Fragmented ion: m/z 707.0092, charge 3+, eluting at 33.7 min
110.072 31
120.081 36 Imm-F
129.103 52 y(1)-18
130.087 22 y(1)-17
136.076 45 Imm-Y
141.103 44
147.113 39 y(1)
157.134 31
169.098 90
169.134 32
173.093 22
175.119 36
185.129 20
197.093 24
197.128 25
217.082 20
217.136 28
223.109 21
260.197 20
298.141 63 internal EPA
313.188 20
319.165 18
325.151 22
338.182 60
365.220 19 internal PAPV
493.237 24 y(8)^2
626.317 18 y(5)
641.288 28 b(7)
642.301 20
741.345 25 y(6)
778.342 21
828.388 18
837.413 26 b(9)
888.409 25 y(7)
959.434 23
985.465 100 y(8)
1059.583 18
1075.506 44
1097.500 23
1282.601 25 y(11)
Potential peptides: {"GGTQEPAPVPAEPFDNTTYK": "90%"}
Chemical formula: C94H139N23O33
Monoisotopic mass: 2117.9906 Da
Mass error: +7.2 ppm
Backbone bonds with an ion: 7 of 19
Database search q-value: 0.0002
Observed mass: 2118.006 Da
Order not shown by the fragments: G1-A7, P8-V9, P10-E12, N16-Y19

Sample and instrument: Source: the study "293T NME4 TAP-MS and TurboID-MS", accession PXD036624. Species of origin: Homo sapiens. Sample conditions: strain: HEK293T; material: cells; treatment: bait: NME4. The sample was digested using trypsin. Instrument used: Q Exactive HF. Fragmentation used: HCD.